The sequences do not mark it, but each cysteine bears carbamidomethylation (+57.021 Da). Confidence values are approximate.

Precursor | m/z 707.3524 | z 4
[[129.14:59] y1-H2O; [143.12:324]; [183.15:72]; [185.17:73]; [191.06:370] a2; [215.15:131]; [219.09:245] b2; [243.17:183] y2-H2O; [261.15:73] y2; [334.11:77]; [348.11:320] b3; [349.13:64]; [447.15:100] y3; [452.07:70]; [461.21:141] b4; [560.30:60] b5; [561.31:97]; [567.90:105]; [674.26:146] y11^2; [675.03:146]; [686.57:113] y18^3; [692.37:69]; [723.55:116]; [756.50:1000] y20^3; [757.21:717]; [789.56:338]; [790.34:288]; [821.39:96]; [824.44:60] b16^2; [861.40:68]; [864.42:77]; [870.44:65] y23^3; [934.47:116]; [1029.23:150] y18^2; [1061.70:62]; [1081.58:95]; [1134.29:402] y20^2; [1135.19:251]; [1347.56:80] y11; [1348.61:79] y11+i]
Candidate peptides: {"SMEIVPIGTTHVTLPAFGDHFEWNK": "90%"}
Mods: none | Precursor mass error: -1.5 ppm | Matched intensity: 51% | Bonds covered: 9 of 24 | Measured neutral mass: 2825.380 Da | Order not shown by the fragments: S1-M2, P6-I7, G8-L14, P15-A16, F17-E22, N24-K25

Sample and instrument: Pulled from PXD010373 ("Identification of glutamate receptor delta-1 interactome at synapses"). Sample organism: Mus musculus. The sample: strain: Swiss; material: brain synaptic membrane fraction; time: postnatal day 15; extract: immunoprecipitation, on-bead tryptic digest. For digestion, trypsin was used. How were the spectra acquired? On Orbitrap Fusion Lumos, using HCD. MS2 resolution: low (0.5 m/z tolerance).